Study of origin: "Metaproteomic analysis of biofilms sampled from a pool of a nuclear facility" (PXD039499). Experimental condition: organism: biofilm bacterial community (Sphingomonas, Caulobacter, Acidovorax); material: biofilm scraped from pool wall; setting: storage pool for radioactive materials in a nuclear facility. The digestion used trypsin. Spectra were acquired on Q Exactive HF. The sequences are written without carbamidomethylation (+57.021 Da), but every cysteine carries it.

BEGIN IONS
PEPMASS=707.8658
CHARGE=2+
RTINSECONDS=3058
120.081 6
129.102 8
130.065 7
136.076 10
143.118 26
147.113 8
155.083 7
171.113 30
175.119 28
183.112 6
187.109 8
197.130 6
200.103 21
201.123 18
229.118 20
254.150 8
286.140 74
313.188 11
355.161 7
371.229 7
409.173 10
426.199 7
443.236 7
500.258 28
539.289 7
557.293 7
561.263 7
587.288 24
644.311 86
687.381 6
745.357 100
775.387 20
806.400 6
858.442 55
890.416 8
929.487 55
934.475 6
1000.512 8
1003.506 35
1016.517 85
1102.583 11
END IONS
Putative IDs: {"GLDLSALTGSGPNGR": "very high, 99%"}
Modified residues: none | Monoisotopic mass: 1413.7212 Da | Mass error: -2.9 ppm | Intensity explained: 73% | Bonds covered: 11 of 14 | Observed mass: 1413.717 Da | Order taken from the database: G1-L2, P12-G14
What each peak is:
175.119: y1
443.236: y4
500.258: y5
587.288: y6
644.311: y7
745.357: y8
858.442: y9
929.487: y10
1016.517: y11
171.113: b2
286.140: b3
557.293: b6
143.118: a2
155.083: GP internal
183.112: LS-H2O internal
201.123: LS internal
229.118: LD internal